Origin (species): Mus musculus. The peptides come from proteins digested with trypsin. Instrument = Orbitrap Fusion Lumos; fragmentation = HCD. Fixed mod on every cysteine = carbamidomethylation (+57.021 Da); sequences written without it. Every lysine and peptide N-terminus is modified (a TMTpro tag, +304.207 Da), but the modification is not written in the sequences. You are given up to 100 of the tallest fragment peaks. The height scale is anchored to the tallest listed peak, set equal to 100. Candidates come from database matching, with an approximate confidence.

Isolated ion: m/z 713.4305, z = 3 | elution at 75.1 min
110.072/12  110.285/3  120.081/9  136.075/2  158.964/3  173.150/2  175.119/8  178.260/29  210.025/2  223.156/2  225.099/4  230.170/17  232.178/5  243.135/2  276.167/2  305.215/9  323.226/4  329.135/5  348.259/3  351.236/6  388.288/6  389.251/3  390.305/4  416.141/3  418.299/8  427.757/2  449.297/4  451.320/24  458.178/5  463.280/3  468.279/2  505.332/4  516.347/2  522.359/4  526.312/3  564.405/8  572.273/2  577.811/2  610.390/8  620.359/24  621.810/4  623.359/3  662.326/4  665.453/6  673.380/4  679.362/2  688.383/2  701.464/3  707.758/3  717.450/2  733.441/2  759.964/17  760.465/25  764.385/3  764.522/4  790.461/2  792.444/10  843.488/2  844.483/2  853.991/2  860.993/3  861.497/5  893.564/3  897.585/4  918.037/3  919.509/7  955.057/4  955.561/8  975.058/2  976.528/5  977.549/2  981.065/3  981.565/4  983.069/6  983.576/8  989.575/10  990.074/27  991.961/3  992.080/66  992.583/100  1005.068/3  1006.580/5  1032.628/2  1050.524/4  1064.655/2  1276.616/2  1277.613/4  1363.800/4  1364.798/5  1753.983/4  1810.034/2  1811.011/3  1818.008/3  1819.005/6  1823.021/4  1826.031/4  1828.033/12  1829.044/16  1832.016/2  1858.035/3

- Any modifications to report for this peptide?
  No, none to report.

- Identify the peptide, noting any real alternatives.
  LSDIGEGIREVTIK
How sure: 0.99

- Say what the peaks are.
  - 305.215: whole tag
- 390.305: a1
- 418.299: b1
- 451.320: y1
- 505.332: b2
- 564.405: y2
- 610.390: y8^2
- 620.359: b3
- 623.359: b9^2
- 665.453: y3
- 679.362: b10-NH3^2
- 707.758: parent-NH3^3
- 733.441: b4
- 759.964: y11^2
- 760.465: y11^2 13C
- 764.522: y4
- 790.461: b5
- 844.483: b13^2
- 860.993: y13^2
- 861.497: y13^2 13C
- 893.564: y5
- 919.509: b6
- 976.528: b7

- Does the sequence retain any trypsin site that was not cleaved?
  Yes: after R9 (1 in all).

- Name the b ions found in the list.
  b1, b2, b3, b4, b5, b6, b7, b9 and b13.

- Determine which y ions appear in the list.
  y1, y2, y3, y4, y5, y8, y11 and y13.

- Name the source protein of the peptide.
  Lipoamide acyltransferase component of branched-chain alpha-keto acid dehydrogenase complex, mitochondrial (Dbt, P53395), residues 69 to 82.